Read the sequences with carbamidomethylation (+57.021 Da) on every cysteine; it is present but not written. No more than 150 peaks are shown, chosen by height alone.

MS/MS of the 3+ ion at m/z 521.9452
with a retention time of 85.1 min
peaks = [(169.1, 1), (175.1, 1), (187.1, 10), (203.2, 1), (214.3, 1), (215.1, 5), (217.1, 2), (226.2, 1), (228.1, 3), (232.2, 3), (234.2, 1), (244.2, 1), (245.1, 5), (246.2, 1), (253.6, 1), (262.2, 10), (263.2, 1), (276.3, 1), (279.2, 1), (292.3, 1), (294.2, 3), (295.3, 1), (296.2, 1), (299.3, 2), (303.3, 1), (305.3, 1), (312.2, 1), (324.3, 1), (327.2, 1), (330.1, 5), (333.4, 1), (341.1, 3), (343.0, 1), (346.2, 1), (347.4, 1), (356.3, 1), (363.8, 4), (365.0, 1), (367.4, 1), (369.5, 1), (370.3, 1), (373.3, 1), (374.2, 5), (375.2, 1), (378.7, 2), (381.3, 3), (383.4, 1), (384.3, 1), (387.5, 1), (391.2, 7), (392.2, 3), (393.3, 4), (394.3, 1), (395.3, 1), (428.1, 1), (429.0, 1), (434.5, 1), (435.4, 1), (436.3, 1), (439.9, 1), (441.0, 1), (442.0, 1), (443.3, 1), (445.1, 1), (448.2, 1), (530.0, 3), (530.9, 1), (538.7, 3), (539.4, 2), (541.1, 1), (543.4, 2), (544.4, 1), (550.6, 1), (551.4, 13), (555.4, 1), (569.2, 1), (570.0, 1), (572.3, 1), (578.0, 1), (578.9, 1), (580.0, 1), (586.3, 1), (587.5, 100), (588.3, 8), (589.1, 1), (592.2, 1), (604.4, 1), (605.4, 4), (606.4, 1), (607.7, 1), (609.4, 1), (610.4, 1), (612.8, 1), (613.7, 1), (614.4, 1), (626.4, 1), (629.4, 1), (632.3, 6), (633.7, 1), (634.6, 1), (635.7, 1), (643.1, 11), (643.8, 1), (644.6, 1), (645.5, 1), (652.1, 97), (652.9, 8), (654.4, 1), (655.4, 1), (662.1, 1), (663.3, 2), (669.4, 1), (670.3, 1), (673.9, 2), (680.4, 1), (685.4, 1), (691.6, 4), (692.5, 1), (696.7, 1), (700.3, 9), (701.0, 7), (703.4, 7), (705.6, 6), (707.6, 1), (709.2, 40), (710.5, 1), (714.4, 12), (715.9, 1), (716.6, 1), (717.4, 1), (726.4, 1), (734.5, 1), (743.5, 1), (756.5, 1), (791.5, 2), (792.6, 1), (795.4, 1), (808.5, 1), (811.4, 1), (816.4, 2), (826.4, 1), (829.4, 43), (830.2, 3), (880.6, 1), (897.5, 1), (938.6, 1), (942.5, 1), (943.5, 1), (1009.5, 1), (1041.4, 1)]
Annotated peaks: 262.2 = b2; 294.2 = y2; 374.2 = b3-NH3; 375.2 = b3-NH3 M+1; 391.2 = b3; 393.3 = y3; 394.3 = y3 M+1; 587.5 = y10^2; 605.4 = y5; 606.4 = y5 M+1; 643.1 = y11-H2O^2; 652.1 = y11^2; 709.2 = y12^2
Call: FNEPERGEVIVFK
Confidence: 99%
Mods: none
Calculated mass: 1562.8093 Da
Mass error: +2.9 ppm
Bond coverage: 6 of 12
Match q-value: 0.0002
Protein: Signal peptidase I (B9G79_14255, A0A1Z3NB23)
Protein's organism: Bdellovibrio bacteriovorus
Precursor neutral mass: 1562.814 Da
Residues whose order the peaks leave open: P4-E8, V9-I10, F12-K13

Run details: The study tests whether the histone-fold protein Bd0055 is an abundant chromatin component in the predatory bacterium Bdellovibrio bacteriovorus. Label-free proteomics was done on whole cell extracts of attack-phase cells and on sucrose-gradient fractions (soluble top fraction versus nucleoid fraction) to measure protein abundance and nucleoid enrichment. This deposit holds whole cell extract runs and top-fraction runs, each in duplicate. Digestion was done with trypsin. The data were collected using CID fragmentation. Fragment tolerance: 0.5 m/z.